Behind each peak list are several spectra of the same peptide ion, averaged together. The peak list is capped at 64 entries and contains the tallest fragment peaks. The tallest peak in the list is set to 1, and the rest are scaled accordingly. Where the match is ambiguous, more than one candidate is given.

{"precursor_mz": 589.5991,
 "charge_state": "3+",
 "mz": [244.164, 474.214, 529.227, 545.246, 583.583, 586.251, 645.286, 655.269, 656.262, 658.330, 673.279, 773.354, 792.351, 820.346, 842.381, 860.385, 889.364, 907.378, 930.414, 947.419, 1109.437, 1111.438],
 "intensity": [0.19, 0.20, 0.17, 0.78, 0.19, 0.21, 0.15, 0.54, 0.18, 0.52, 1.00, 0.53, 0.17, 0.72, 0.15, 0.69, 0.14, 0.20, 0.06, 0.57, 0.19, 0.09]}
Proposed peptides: {"RQEDGSFSSDIADDPK": "near certain"}
PTMs: none
Backbone bonds with an ion: 10 of 15
Order taken from the database: R1-D4, P15-K16
Assignments: 244.164: y2 | 474.214: y4 | 529.227: b4 | 545.246: y5 | 583.583: precursor-H2O+++ | 586.251: b5 | 645.286: a6 | 655.269: b6-H2O | 656.262: b6-NH3 | 658.330: y6 | 673.279: b6 | 773.354: y7 | 792.351: a7 | 820.346: b7 | 842.381: y8-H2O | 860.385: y8 | 889.364: b8-H2O | 907.378: b8 | 947.419: y9 | 1109.437: b10

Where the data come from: The sample was sourced from Zea mays. Tandem mass spectra were obtained by CID.